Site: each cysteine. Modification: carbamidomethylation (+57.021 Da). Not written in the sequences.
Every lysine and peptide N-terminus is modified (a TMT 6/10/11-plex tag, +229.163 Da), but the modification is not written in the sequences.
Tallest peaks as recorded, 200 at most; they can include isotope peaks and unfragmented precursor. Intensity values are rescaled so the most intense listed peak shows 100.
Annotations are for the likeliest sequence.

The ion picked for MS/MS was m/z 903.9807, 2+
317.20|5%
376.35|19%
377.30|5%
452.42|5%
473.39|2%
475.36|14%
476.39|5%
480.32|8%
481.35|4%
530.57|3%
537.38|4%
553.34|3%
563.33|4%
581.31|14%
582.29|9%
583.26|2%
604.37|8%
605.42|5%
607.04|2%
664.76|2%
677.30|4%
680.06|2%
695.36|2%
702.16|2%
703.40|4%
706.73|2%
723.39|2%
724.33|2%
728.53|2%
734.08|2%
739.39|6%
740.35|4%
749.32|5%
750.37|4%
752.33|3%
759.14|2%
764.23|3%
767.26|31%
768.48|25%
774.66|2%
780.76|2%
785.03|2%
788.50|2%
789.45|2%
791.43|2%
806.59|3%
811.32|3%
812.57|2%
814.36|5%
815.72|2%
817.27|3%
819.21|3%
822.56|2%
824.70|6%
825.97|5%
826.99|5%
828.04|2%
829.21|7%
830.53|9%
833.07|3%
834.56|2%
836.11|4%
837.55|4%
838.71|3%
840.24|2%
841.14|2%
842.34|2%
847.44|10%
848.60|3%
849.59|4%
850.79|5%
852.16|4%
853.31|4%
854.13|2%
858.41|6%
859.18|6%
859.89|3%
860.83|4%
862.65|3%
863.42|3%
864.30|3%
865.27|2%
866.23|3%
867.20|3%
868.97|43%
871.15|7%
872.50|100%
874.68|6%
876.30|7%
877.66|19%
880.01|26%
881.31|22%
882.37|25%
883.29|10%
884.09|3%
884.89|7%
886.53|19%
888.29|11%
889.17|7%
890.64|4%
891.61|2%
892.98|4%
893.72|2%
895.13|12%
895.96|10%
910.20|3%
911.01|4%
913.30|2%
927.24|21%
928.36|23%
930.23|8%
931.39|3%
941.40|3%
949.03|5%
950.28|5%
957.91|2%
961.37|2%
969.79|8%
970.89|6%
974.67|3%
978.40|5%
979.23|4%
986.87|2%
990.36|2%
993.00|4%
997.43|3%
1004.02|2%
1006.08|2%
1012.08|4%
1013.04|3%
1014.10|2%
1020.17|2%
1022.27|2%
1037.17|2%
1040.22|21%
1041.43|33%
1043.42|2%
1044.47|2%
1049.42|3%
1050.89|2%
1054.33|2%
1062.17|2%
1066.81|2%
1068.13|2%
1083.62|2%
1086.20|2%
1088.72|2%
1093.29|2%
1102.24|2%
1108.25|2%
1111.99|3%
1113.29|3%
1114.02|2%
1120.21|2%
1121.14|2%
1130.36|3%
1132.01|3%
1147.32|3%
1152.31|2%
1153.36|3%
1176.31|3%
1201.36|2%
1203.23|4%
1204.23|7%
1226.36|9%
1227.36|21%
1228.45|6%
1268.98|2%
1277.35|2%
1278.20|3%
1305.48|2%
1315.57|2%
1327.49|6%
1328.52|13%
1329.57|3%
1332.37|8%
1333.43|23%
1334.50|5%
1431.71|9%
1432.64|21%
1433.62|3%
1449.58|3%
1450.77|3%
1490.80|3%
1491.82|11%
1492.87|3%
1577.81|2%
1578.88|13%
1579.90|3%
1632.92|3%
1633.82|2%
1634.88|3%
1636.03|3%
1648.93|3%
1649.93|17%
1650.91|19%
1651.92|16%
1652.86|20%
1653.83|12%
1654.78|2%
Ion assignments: 376.35 is y1 +K; 475.36 is y2 +V; 604.37 is y3 +E; 927.24 is y5 +CY; 1226.36 is y7 +WL; 1327.49 is y8 +T; 480.32 is b2 +SY; 581.31 is b3 +T; 1332.37 is b8; 1431.71 is b9 +V; 767.26 is y4 or b4; 1040.22 is b6 or y6; 895.13 is parent-H2O^2; 377.30 is y1 iso1; 476.39 is y2 iso1
Candidate sequences: {"SYTWLCYEVK": 0.99}
Modified residues: only the fixed ones
Elemental formula: C79[13C]8H129N15[15N]2O22S
Bond coverage: 6 of 9
Observed mass: 1805.947 Da
Order taken from the database: S1-Y2, W4-L5, C6-Y7

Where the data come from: The biological material was derived from Homo sapiens. Experimental condition: run type: fraction series; material: hiPSC-derived pancreatic endocrine cells and adult pancreatic islets (mixed in TMT pool); extract: basic pH reversed-phase peptide fraction. Protease: trypsin. Acquired on Orbitrap Fusion with CID. The fragment scans are low resolution (about ±0.5 m/z).